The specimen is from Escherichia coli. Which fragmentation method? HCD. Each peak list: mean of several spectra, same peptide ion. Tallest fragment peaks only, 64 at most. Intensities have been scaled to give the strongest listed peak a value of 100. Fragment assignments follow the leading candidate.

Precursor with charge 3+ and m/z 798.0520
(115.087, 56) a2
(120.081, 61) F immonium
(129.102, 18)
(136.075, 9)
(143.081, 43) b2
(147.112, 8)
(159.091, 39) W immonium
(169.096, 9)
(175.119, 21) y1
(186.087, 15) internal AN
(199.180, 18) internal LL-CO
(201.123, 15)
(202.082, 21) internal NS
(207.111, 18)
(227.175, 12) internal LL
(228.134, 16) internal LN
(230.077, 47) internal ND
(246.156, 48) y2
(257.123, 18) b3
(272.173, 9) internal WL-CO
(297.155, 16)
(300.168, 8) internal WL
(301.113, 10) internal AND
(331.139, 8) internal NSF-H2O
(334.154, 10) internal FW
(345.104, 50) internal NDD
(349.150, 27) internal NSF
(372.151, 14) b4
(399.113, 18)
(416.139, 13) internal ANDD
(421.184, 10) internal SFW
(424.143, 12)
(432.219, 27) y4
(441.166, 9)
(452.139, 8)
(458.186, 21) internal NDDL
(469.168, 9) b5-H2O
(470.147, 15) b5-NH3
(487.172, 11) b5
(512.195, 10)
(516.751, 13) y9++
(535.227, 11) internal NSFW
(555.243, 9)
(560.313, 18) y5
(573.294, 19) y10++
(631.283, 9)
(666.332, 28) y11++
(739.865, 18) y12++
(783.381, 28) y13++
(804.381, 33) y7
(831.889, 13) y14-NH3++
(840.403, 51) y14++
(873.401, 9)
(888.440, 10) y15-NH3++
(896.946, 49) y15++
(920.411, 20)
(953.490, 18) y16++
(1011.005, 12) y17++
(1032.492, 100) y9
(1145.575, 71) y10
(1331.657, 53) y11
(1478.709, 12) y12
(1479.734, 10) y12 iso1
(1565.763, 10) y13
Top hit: AANDDLLNSFWLLDS(+27.99)EKGEAR, 0.99
Mods: formylation on S15; Formula: C104H158N28O37; Monoisotopic mass: 2391.1343 Da; Matched intensity: 86%; Bonds covered: 16 of 20; From protein: Autonomous glycyl radical cofactor (grcA, P68066); Residues: 10-30; Order not fixed by the main ion series: L13-D14, S15-E16, G18-E19